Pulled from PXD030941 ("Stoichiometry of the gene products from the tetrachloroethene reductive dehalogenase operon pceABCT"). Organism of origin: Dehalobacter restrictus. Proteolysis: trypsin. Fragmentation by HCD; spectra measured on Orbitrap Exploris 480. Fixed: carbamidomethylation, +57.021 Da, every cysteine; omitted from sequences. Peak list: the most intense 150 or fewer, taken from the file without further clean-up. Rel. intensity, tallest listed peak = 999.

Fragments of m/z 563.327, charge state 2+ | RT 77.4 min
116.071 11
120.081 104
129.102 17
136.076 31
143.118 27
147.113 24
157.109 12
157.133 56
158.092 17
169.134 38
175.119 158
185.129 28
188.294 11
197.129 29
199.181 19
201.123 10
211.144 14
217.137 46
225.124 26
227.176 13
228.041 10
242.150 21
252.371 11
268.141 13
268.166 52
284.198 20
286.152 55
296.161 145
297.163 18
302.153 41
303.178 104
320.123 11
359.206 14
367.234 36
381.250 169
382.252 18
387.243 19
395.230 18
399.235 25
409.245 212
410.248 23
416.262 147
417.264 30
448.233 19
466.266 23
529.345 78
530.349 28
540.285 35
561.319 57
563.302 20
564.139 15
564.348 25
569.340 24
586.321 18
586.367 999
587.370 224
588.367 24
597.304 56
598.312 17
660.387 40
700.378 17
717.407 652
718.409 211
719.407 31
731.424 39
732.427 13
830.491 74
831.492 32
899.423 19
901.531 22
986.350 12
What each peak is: 586.367: y5, 717.407: y6, 587.370: y5 isotope, 409.245: b4, 718.409: y6 isotope, 381.250: a4, 175.119: y1, 416.262: y3, 296.161: b3, 303.178: y2, 529.345: y4, 830.491: y7, 157.133: int LA-CO, 597.304: b6, 286.152: y2-NH3, 268.166: a3, 302.153: int LMG, 540.285: b5, 831.492: y7 isotope, 719.407: y6 2nd isotope, 417.264: y3 isotope, 197.129: a2, 530.349: y4 isotope, 185.129: int LA, 225.124: b2, 399.235: y3-NH3, 569.340: y5-NH3, 410.248: b4 isotope, 901.531: y8, 242.150: int IQ, 284.198: int GLI, 199.181: int LI-CO, 297.163: b3 isotope, 382.252: a4 isotope, 700.378: y6-NH3, 158.092: y1-NH3, 598.312: b6 isotope, 359.206: y6²⁺, 227.176: int LI, 157.109: y1-H2O
Assignment: (-17.03)-QLALMGLIQR (near certain)
Molecular formula: C50H88N14O13S
From protein: DeoR family transcriptional regulator (GQ588_07600, A0A857DGR0)
Position in protein: 41-50
Measured neutral mass: 1124.639 Da
Order taken from the database: Q1-L2